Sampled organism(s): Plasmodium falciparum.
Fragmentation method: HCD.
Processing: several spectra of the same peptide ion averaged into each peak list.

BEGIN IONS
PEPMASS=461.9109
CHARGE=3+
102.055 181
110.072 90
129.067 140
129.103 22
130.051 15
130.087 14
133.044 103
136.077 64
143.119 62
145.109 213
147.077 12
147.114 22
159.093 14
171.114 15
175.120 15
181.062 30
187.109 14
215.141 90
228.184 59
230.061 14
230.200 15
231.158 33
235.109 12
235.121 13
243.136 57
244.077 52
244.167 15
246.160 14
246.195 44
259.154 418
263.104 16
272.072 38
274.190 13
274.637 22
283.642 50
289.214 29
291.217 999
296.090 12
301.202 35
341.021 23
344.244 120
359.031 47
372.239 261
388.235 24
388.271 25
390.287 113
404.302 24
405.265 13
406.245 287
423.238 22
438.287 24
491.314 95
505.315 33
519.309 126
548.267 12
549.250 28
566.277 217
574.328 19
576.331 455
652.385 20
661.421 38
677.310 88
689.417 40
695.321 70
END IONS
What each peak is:
- 291.217: y1
- 406.245: y2
- 566.277: y3
- 283.642: y3²⁺
- 695.321: y4
- 259.154: b1
- 372.239: b2
- 519.309: b3
- 576.331: b4
- 689.417: b5
- 274.190: y1-NH3
- 388.235: y2-H2O
- 548.267: y3-H2O
- 549.250: y3-NH3
- 274.637: y3-H2O²⁺
- 677.310: y4-H2O
- 231.158: a1
- 344.244: a2
- 491.314: a3
- 661.421: a5
- 143.119: internal-GI-CO
- 171.114: internal-GI
- 215.141: internal-IE-CO
- 243.136: internal-IE
- 102.055: imm(E)
- 133.044: imm(C(cam))
- 145.109: intact tag
Match: [iTRAQ4plex]-NLFGIEC[Carbamidomethyl]DK[iTRAQ4plex]
Est. probability: 99%
Modified residues: an iTRAQ 4-plex tag on the N-terminus, carbamidomethylation on C7 and an iTRAQ 4-plex tag on K9 | Calculated mass: 1382.7108 Da | Order not shown by the fragments: none